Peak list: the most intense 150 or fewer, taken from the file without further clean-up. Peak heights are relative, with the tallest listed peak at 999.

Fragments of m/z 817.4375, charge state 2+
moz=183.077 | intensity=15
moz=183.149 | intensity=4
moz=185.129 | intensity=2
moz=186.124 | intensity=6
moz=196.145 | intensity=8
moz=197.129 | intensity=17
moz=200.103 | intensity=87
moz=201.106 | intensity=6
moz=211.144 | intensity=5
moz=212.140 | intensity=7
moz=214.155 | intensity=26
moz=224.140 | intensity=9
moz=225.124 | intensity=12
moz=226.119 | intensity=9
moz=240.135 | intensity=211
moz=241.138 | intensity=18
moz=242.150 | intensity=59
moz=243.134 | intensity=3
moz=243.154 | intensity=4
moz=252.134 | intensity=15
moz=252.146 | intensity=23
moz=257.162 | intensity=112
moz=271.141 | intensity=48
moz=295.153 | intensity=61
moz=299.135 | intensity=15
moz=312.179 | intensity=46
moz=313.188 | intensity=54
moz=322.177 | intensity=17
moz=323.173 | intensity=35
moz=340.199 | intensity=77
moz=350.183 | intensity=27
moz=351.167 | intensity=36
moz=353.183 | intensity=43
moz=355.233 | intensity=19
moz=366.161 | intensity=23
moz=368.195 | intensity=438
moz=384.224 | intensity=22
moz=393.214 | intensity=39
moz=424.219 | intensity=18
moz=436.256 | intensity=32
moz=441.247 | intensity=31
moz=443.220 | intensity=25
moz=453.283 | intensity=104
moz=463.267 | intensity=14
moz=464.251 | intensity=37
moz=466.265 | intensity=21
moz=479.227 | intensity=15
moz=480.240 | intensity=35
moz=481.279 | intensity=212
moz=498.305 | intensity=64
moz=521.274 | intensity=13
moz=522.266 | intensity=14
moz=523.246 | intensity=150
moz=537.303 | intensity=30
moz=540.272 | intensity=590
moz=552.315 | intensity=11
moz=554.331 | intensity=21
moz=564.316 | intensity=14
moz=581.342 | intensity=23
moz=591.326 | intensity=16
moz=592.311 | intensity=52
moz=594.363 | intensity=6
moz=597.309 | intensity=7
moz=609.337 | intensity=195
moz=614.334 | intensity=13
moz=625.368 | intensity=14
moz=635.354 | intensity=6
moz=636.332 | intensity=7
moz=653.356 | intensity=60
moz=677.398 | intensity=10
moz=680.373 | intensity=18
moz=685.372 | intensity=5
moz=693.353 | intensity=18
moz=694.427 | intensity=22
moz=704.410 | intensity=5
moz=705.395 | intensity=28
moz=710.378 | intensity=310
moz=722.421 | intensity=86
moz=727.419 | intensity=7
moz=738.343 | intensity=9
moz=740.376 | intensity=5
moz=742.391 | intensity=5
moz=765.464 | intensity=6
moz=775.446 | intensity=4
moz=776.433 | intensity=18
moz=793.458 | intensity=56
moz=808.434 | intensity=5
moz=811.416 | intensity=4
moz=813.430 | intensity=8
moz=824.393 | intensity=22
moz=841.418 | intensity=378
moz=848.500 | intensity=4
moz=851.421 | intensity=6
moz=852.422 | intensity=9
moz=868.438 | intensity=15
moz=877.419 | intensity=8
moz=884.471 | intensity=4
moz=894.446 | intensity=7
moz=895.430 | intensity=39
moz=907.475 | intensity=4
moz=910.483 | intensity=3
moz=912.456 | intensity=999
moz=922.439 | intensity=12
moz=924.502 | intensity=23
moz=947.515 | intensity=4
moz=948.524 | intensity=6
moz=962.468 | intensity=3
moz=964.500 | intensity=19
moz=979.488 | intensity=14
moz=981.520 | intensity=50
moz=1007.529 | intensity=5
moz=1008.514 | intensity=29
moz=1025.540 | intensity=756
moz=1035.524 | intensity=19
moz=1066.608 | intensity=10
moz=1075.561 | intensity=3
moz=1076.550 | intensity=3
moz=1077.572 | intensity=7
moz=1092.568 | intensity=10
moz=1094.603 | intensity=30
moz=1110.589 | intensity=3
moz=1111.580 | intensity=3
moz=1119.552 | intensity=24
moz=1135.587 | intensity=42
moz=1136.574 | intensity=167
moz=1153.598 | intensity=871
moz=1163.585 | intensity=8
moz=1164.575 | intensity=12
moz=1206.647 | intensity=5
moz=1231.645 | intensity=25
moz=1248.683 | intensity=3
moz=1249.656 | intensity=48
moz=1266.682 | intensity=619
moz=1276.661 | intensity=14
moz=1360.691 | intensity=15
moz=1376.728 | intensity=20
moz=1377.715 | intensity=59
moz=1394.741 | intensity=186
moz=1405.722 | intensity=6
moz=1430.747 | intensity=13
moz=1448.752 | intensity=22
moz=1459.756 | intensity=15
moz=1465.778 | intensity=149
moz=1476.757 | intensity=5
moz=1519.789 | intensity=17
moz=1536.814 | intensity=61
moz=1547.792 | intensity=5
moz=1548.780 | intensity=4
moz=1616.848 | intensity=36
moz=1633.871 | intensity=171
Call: PAAQLQIAMGIPMHR
Est. probability: 0.99
Modifications: none
Monoisotopic mass: 1632.8592 Da
Matched intensity: 87%
Cleavages seen: 14 of 14
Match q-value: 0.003
Neutral mass: 1632.860 Da
Peptide ends: one end was not made by the enzyme
Peak identities: 312.179 y2+, 443.220 y3+, 540.272 y4+, 653.356 y5+, 710.378 y6+, 841.418 y7+, 912.456 y8+, 1025.540 y9+, 1153.598 y10+, 1266.682 y11+, 1394.741 y12+, 1465.778 y13+, 1536.814 y14+, 240.135 b3+, 368.195 b4+, 481.279 b5+, 609.337 b6+, 722.421 b7+, 793.458 b8+, 924.502 b9+, 981.520 b10+, 1094.603 b11+, 1459.756 b14+, 295.153 y2-NH3+, 523.246 y4-NH3+, 636.332 y5-NH3+, 693.353 y6-NH3+, 824.393 y7-NH3+, 895.430 y8-NH3+, 1008.514 y9-NH3+, 1136.574 y10-NH3+, 1249.656 y11-NH3+, 1377.715 y12-NH3+, 1448.752 y13-NH3+, 1519.789 y14-NH3+, 350.183 b4-H2O+, 351.167 b4-NH3+, 463.267 b5-H2O+, 464.251 b5-NH3+, 591.326 b6-H2O+, 592.311 b6-NH3+, 704.410 b7-H2O+, 705.395 b7-NH3+, 775.446 b8-H2O+, 776.433 b8-NH3+, 907.475 b9-NH3+, 964.500 b10-NH3+, 1077.572 b11-NH3+, 212.140 a3+, 340.199 a4+, 453.283 a5+, 581.342 a6+, 694.427 a7+, 765.464 a8+, 1066.608 a11+, 808.434 precursor-H2O++, 1633.871 precursor+, 183.149 int. IP-CO, 185.129 int. IA, 200.103 int. AQ, 211.144 int. IP, 214.155 int. QL-CO, 242.150 int. QL, 271.141 int. AAQ, 313.188 int. AQL, 355.233 int. LQI, 366.161 int. PMH, 384.224 int. AAQL, 441.247 int. AQLQ, 201.106 int. AQ 13C, 241.138 b3+ 13C, 243.154 int. QL 13C

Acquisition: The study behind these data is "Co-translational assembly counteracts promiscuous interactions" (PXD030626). Sample origin: Saccharomyces cerevisiae. Sample details: material: affinity pull-down eluate. Protease for the digest: trypsin. Instrument of acquisition: Orbitrap Fusion Lumos. The peak lists were processed by MaxQuant, which moves fragments of known charge to their 1+ m/z.